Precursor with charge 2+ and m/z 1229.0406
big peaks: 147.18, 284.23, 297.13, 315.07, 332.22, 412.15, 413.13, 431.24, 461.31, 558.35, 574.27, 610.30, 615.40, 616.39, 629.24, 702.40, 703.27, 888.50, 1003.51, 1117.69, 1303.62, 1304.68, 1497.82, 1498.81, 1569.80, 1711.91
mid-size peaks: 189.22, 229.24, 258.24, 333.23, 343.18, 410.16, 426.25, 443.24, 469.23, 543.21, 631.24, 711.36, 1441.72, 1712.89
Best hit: SESGGNDVTLGHWNDWSGPEGQK (confident, 99%)
Mods: none
Formula: C104H149N31O39
Monoisotopic mass: 2456.0629 Da
Intensity explained: 69%
Cleavages seen: 12 of 22
Residues whose order the peaks leave open: S1-V8, T9-L10, G11-H12, G21-Q22
Explained peaks: 147.18 -> y1 | 332.22 -> y3 | 461.31 -> y4 | 558.35 -> y5 | 615.40 -> y6 | 702.40 -> y7 | 888.50 -> y8 | 1003.51 -> y9 | 1117.69 -> y10 | 1303.62 -> y11 | 1497.82 -> y13 | 1711.91 -> y15 | 1569.80 -> b15 | 258.24 -> y2-NH3 | 443.24 -> y4-H2O | 343.18 -> b4-H2O | 629.24 -> b7-H2O | 189.22 -> a2 | 616.39 -> y6 iso1 | 703.27 -> y7 iso1 | 1304.68 -> y11 iso1 | 1498.81 -> y13 iso1 | 1712.89 -> y15 iso1

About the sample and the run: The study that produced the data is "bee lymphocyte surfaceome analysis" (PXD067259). Source species: Apis mellifera. For digestion, trypsin was used. Acquisition details: instrument Orbitrap Exploris 240, fragmentation HCD. MS2 resolution: low (0.5 m/z tolerance).